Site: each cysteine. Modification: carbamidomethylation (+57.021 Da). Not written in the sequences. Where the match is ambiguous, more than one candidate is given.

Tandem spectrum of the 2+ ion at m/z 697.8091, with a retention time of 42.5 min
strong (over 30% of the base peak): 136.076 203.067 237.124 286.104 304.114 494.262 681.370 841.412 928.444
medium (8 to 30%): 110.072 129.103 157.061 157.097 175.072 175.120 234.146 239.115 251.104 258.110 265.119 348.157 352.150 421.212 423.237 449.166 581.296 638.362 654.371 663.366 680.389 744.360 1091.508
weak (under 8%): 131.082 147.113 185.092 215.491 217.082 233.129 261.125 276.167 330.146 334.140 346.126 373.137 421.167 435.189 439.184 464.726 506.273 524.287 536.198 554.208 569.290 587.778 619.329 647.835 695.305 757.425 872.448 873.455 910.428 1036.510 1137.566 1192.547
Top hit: SDTYSPYSPYSK [0.99]
Matched intensity: 72% | Cleavages seen: 9 of 11 | Protein match: Extrinsic protein in photosystem II (Esi_0099_0089, D8LUC2) | Protein positions: 89-100
Peak annotations: y1 147.113 | y2 234.146 | y4 494.262 | y5 581.296 | y6 744.360 | y7 841.412 | y7 2+ 421.212 | y8 928.444 | y8 2+ 464.726 | y9 1091.508 | y10 1192.547 | b2 203.067 | b3 304.114 | b5 554.208 | y1-H2O 129.103 | y8-H2O 910.428 | y10-H2O 2+ 587.778 | b3-H2O 286.104 | b4-H2O 449.166 | b5-H2O 536.198 | a2 175.072 | SP-CO internal 157.097 | SP internal 185.092 | DT internal 217.082 | PY-CO internal 233.129 | TY-CO internal 237.124 | YS internal 251.104 | PY internal 261.125 | TY internal 265.119 | YSP-H2O internal 330.146 | TYS-H2O internal 334.140 | YSP internal 348.157 | TYS internal 352.150 | SPYS internal 435.189 | PYSPYS internal 695.305 | imm. Y 136.076

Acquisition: The sample comes from Ectocarpus siliculosus. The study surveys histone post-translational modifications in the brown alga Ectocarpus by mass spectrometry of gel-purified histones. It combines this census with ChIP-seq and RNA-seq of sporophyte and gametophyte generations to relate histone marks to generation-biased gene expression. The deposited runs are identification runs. The sample: strain: Ec32; material: histones from isolated nuclei; extract: acid-extracted histones, SDS-PAGE gel band, protease digest. Protease: trypsin. Spectra from Q Exactive HF-X, fragmentation method HCD.